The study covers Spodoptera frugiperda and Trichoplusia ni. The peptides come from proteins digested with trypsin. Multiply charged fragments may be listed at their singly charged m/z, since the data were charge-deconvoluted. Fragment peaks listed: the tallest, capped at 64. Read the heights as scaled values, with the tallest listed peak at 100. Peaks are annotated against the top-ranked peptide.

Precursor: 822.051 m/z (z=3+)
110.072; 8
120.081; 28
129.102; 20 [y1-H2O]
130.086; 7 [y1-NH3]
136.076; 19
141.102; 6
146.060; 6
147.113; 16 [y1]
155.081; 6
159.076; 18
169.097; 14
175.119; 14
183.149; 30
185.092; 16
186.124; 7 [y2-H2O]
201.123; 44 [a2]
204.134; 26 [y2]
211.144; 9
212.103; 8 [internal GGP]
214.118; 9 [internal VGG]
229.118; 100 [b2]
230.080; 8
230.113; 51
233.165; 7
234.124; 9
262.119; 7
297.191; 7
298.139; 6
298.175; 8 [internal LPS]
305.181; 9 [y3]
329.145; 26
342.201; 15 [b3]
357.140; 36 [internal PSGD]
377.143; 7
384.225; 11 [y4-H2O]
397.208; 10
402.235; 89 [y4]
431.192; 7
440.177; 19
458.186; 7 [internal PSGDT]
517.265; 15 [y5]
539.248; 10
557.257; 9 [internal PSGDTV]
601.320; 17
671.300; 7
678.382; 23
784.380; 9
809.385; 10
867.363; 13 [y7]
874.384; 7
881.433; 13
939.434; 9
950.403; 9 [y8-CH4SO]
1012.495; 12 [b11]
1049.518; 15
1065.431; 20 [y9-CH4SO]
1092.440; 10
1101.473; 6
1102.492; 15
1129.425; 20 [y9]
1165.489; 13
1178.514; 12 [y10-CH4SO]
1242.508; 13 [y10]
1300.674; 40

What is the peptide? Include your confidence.
- VELPSGDTVGGPILDM[Oxidation]C[Carbamidomethyl]W[Trp->Kynurenin]DPTGK | 0.90